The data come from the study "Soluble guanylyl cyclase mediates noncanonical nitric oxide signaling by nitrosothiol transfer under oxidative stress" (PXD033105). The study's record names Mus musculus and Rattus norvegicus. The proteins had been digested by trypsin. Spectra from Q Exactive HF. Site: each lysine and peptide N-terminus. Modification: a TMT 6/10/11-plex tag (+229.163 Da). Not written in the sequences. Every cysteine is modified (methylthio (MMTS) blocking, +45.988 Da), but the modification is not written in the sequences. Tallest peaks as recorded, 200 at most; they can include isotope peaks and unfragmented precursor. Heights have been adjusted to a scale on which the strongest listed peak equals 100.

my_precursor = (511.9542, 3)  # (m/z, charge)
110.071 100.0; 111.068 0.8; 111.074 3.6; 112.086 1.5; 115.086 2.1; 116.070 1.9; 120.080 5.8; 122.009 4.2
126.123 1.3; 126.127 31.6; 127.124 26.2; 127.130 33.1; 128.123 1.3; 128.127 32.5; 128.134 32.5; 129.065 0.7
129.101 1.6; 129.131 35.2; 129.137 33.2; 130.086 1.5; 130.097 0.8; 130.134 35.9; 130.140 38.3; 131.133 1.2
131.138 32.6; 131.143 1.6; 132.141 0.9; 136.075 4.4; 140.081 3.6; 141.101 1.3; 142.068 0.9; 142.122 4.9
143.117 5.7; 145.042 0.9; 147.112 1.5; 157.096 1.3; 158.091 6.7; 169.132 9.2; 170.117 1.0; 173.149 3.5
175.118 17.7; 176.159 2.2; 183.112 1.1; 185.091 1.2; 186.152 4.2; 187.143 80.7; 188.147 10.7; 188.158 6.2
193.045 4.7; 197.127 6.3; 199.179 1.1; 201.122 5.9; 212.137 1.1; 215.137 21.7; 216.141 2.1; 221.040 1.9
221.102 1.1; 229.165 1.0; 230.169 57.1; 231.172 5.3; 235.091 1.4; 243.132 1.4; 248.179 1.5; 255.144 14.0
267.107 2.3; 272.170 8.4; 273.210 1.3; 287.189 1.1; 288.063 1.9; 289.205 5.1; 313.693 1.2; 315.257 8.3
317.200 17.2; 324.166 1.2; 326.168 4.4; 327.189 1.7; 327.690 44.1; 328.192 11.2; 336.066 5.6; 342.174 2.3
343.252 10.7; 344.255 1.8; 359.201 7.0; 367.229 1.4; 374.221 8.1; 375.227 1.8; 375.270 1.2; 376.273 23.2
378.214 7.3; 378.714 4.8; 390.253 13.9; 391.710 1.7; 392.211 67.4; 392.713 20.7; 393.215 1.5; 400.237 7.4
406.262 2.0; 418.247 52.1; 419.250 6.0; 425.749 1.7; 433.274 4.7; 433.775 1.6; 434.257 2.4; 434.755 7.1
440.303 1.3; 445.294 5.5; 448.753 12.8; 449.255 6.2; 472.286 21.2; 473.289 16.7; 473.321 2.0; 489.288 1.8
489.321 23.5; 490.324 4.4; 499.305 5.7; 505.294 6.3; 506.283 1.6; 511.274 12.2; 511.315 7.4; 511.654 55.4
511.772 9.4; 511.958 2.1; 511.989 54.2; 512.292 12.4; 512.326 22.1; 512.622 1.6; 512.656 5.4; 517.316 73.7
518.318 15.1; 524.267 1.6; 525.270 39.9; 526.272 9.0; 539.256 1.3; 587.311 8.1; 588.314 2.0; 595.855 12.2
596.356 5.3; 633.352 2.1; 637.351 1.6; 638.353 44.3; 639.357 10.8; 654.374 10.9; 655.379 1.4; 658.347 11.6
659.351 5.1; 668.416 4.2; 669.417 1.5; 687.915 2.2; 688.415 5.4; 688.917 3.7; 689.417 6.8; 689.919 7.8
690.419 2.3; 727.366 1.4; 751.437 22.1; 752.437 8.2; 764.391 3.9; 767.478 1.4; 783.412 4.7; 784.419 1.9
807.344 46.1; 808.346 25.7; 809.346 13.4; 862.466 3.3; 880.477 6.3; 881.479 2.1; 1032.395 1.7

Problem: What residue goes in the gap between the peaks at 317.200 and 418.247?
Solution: Spacing 101.047 -> threonine (T), residue mass 101.048.

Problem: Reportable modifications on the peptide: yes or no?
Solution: No modification to report.

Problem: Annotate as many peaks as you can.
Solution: y1+ +K = 376.273, y2+ +C = 525.270, y3+ +L = 638.353, y4+ +I = 751.437, y5+ +E = 880.477, b1+ +S = 317.200, b2+ +T = 418.247, b3+ +V = 517.316, b4+ +H = 654.374, b4++ = 327.690, b5+ +E = 783.412, b5++ = 392.211, b6++ +I = 448.753, b7++ +L = 505.294, y5-H2O+ = 862.466, b2-H2O+ = 400.237, b3-H2O+ = 499.305, a1+ = 289.205, a2+ = 390.253, a3+ = 489.321, prec-NH3+++ = 506.283, int. TV-H2O = 183.112, int. TV = 201.122, int. EI-CO = 215.137, int. EI = 243.132, int. HE = 267.107, imm. H = 110.071, cleaved tag = 230.169, reporter = 126.123, reporter = 126.127, reporter = 127.124, reporter = 127.130, reporter = 128.123, reporter = 128.127, reporter = 128.134, reporter = 129.131, reporter = 129.137, reporter = 130.134, reporter = 130.140, reporter = 131.133, reporter = 131.138, reporter = 131.143, imm. H isotope = 111.074, reporter isotope = 132.141, int. EI-CO isotope = 216.141, cleaved tag isotope = 231.172, b4++ isotope = 328.192, b5++ isotope = 392.713, b5++ 2nd isotope = 393.215, b2+ isotope = 419.250, b6++ isotope = 449.255, a3+ isotope = 490.324, b3+ isotope = 518.318, y2+ isotope = 526.272, y3+ isotope = 639.357, b4+ isotope = 655.379, y4+ isotope = 752.437, b5+ isotope = 784.419, y5+ isotope = 881.479

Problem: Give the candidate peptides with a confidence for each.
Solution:
- STVHEILCK: secure, 99%

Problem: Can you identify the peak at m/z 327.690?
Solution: m/z: 327.690 | Ion: b4++ | Description: the first 4 residues (STVH), charge 2+

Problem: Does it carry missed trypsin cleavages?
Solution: The peptide contains none.

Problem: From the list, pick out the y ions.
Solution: y1, y2, y3, y4 and y5.